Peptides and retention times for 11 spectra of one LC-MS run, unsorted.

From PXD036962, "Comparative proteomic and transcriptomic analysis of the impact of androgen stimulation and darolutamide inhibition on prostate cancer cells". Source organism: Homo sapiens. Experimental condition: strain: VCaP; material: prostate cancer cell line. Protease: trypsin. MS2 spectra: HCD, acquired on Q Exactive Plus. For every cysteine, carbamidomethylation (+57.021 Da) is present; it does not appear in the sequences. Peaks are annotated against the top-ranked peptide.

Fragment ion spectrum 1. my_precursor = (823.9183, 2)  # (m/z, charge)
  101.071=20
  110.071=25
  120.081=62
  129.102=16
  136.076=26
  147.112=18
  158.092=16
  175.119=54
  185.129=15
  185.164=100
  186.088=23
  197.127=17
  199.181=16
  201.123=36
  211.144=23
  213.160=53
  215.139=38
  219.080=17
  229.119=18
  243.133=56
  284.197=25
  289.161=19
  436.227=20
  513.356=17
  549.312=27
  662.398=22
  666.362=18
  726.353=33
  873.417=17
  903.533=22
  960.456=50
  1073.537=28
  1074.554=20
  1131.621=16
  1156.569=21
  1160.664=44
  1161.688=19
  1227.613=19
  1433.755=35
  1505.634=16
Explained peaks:
101.071 → imm. Q
120.081 → imm. F
158.092 → y1-NH3
175.119 → y1
215.139 → a2
243.133 → b2
726.353 → y5
873.417 → y6
960.456 → y7
1073.537 → y8
1156.569 → y9-CH4SO
1227.613 → y10-CH4SO
Peptide: LELAM[Oxidation]LSFFEQFR
Match probability: 99%
Close rivals: none
Recorded at 110.9 min

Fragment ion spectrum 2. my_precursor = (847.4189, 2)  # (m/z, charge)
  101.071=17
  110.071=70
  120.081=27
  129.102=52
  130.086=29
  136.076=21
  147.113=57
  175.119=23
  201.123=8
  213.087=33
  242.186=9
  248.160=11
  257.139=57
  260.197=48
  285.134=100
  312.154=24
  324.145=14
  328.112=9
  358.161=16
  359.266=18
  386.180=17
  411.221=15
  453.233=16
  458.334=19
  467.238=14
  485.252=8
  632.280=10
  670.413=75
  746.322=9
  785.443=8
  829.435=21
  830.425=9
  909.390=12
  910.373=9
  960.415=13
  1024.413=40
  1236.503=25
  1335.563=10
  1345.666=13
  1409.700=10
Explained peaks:
110.071 → imm. H
120.081 → imm. F
129.102 → y1-H2O
130.086 → y1-NH3
136.076 → imm. Y
147.113 → y1
201.123 → int(TV)
213.087 → int(DP)
242.186 → y2-H2O
257.139 → a2
260.197 → y2
285.134 → b2
312.154 → int(PDV)
328.112 → int(DPD)
359.266 → y3
386.180 → b3
411.221 → int(PDVV)
458.334 → y4
467.238 → b4-H2O
485.252 → b4
632.280 → b5
670.413 → y6
746.322 → b6
785.443 → y7
909.390 → b7
960.415 → b8-CH4SO
1024.413 → b8
1236.503 → b10
1335.563 → b11
1409.700 → y12
Peptide: HFTVM[Oxidation]NYDPDVVLK
Match probability: 99%
Close rivals: none
Recorded at 59.2 min

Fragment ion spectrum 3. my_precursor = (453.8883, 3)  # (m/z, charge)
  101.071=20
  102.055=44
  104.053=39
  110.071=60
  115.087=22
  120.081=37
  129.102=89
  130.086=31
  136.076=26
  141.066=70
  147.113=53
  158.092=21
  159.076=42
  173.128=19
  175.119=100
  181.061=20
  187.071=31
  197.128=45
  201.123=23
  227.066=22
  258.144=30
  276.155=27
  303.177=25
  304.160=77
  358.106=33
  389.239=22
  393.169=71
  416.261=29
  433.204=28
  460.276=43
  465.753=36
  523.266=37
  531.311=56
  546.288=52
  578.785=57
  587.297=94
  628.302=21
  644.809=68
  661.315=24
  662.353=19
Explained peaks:
101.071 → imm. Q
102.055 → imm. E
158.092 → y1-NH3
159.076 → a2
175.119 → y1
187.071 → b2
304.160 → y2
433.204 → y3
465.753 → y7²⁺
523.266 → y8²⁺
546.288 → y4
578.785 → y9-NH3²⁺
587.297 → y9²⁺
644.809 → y10²⁺
661.315 → y5
Peptide: ADQDRLDLEER
Match probability: 99%
Close rivals: none
Probably co-isolated: EDMAALEK (2+, m/z 453.72): y1 147.113, y2 276.155, y3 389.239, y4 460.276, y5 531.311, y6 662.353
Recorded at 37.1 min

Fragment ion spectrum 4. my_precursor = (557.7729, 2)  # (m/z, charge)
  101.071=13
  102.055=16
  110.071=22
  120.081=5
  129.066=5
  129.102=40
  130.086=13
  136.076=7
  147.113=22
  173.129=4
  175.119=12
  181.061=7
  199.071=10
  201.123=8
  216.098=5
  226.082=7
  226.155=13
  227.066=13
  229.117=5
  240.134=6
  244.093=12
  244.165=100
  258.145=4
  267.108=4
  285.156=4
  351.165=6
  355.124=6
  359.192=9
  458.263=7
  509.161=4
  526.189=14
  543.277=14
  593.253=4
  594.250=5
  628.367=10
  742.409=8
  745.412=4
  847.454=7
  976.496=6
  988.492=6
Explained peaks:
101.071 → imm. Q
102.055 → a1
129.102 → y1-H2O
130.086 → y1-NH3
147.113 → y1
216.098 → int(DQ-CO)
226.155 → y2-H2O
227.066 → b2-H2O
244.093 → int(DQ)
244.165 → y2
285.156 → int(NGL)
355.124 → b3-H2O
359.192 → y3
458.263 → y4
526.189 → b5-H2O
628.367 → y6
742.409 → y7
Peptide: EDQNGLVDPK
Match probability: 99%
Close rivals: none
Recorded at 30.8 min

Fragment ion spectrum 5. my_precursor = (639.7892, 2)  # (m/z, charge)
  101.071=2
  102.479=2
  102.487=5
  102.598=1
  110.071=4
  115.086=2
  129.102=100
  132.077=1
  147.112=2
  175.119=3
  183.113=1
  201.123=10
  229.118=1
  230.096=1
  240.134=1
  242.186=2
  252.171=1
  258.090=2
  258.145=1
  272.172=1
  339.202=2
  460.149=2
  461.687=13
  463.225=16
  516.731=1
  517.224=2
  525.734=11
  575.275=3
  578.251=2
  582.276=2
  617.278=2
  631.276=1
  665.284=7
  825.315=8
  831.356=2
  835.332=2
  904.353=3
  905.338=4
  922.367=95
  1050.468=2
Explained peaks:
175.119 → y1
201.123 → a2
229.118 → b2
230.096 → int(PC-CO)
242.186 → int(LK)
258.090 → int(PC)
339.202 → b3-H2O
460.149 → int(PCSD)
461.687 → y9²⁺
463.225 → y5
516.731 → y10-H2O²⁺
517.224 → y10-NH3²⁺
525.734 → y10²⁺
578.251 → y6
582.276 → y11²⁺
631.276 → parent-NH3²⁺
665.284 → y7
825.315 → y8
904.353 → y9-H2O
905.338 → y9-NH3
922.367 → y9
1050.468 → y10
Peptide: DLKPCSDGSGSR
Match probability: 99%
Close rivals: none
Recorded at 20.1 min

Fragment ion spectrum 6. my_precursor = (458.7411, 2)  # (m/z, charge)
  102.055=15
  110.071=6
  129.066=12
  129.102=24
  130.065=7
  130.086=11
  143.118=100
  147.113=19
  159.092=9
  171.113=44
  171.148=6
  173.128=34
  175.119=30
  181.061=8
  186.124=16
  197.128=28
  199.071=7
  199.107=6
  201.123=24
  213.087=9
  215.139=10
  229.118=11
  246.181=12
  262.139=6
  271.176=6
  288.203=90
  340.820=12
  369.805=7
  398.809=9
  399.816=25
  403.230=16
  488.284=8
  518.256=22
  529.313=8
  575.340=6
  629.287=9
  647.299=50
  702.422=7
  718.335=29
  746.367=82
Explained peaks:
102.055 → imm. E
143.118 → a2
171.113 → b2
175.119 → y1
201.123 → int(VE-CO)
229.118 → int(VE)
271.176 → y2-NH3
288.203 → y2
403.230 → y3
518.256 → y4
647.299 → y5
746.367 → y6
Peptide: AVVEDDLR
Match probability: 99%
Close rivals: none
Recorded at 37.2 min

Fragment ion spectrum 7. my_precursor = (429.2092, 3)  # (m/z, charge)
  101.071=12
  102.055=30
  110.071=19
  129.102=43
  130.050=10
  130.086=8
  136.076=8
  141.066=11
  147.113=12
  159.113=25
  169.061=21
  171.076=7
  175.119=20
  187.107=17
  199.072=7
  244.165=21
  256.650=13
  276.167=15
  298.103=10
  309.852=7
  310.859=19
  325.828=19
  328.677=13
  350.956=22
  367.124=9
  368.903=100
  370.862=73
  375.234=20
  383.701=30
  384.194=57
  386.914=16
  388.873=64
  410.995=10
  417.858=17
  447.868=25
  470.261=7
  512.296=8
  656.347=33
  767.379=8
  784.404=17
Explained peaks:
101.071 → imm. Q
102.055 → a1
110.071 → imm. H
169.061 → b2-H2O
175.119 → y1
256.650 → y4²⁺
276.167 → y2
298.103 → b3-H2O
328.677 → y6²⁺
375.234 → y3
383.701 → y7-H2O²⁺
384.194 → y7-NH3²⁺
512.296 → y4
656.347 → y6
767.379 → y7-NH3
784.404 → y7
Peptide: EGESVQGSHVTR
Match probability: 99%
Close rivals: none
Recorded at 19.3 min

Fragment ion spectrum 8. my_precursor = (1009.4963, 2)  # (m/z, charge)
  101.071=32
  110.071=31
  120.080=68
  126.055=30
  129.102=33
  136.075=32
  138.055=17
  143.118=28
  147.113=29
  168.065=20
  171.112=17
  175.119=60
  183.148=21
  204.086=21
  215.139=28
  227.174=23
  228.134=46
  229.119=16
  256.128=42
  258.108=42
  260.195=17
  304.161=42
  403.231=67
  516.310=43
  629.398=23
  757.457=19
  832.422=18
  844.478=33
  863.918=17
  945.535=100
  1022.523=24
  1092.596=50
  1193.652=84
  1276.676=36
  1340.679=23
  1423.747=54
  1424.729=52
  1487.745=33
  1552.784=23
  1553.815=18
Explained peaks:
101.071 → imm. Q
120.080 → imm. F
175.119 → y1
227.174 → int(LI)
228.134 → int(VQ)
229.119 → int(VE)
256.128 → b3-H2O
258.108 → int(QE)
304.161 → y2
403.231 → y3
516.310 → y4
629.398 → y5
757.457 → y6
844.478 → y7
863.918 → y14-H2O²⁺
945.535 → y8
1092.596 → y9
1193.652 → y10
1340.679 → y11
1423.747 → y12-CH4SO
1487.745 → y12
Peptide: SSVQEFM[Oxidation]TFTSQLIVER
Match probability: 99%
Close rivals: none
Recorded at 99.9 min

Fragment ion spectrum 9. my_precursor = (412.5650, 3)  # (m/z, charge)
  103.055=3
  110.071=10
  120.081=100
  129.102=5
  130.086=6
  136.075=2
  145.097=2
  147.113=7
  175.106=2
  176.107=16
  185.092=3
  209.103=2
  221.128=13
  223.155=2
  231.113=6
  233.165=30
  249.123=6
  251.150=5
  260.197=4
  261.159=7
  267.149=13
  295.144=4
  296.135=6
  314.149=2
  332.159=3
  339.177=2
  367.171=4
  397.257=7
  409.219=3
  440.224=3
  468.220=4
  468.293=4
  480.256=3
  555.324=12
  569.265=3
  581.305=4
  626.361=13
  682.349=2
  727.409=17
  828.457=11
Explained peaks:
110.071 → imm. H
120.081 → imm. F
129.102 → y1-H2O
130.086 → y1-NH3
147.113 → y1
209.103 → int(AH)
221.128 → int(FT-CO)
223.155 → int(HL-CO)
231.113 → int(FT-H2O)
233.165 → a2
249.123 → int(FT)
251.150 → int(HL)
260.197 → y2
261.159 → b2
267.149 → int(FF-CO)
295.144 → int(FF)
296.135 → int(SAH)
367.171 → int(ASAH)
397.257 → y3
409.219 → int(SAHL)
468.293 → y4
555.324 → y5
626.361 → y6
727.409 → y7
828.457 → y8
Peptide: LFFTTASAHLK
Match probability: 99%
Close rivals: none
Recorded at 57.7 min

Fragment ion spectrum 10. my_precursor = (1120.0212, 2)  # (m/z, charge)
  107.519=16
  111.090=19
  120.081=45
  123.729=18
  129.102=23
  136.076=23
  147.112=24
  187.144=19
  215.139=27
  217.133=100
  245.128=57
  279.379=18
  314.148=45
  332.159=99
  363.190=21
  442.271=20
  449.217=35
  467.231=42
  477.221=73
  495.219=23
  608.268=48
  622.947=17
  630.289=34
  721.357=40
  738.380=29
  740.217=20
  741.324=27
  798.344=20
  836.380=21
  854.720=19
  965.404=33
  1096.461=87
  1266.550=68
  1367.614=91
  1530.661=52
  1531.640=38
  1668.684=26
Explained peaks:
120.081 → imm. F
129.102 → y1-H2O
136.076 → imm. Y
147.112 → y1
187.144 → a2
215.139 → b2
217.133 → int(PF-CO)
245.128 → int(PF)
314.148 → int(PFS-H2O)
332.159 → int(PFS)
363.190 → y3
495.219 → int(PFSY)
608.268 → y5
721.357 → y6
836.380 → y7
1096.461 → y9
1266.550 → y11
1367.614 → y12
1530.661 → y13
Peptide: ITPFSYYTGIMEDIMNSEK
Match probability: 99%
Close rivals: none
Recorded at 111.3 min

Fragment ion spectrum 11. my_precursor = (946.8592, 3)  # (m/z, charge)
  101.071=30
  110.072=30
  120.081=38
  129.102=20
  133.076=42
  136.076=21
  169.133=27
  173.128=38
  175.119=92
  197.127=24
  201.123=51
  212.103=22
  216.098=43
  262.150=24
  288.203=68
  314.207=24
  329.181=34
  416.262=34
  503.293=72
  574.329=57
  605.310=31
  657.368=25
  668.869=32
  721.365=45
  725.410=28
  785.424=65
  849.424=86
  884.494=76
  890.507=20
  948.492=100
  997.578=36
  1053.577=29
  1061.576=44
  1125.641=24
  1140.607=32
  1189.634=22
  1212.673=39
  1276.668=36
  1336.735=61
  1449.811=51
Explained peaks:
101.071 → imm. Q
110.072 → imm. H
136.076 → imm. Y
169.133 → int(PV-CO)
173.128 → a2
175.119 → y1
197.127 → int(PV)
201.123 → b2
216.098 → int(SQ)
288.203 → y2
314.207 → b3
329.181 → int(ISQ)
416.262 → y3
503.293 → y4
574.329 → y5
657.368 → y6-CH4SO
668.869 → b12²⁺
721.365 → y6
725.410 → b13²⁺
785.424 → y7-CH4SO
849.424 → y7
884.494 → y16-H2O²⁺
890.507 → b8
948.492 → y8
997.578 → y9-CH4SO
1053.577 → b9
1061.576 → y9
1125.641 → y10-CH4SO
1140.607 → b10
1189.634 → y10
1212.673 → y11-CH4SO
1276.668 → y11
1336.735 → b12
1449.811 → b13
Peptide: SILTQPHLYSPVLISQLVQM[Oxidation]ASQLR
Match probability: 99%
Close rivals: none
Recorded at 100.9 min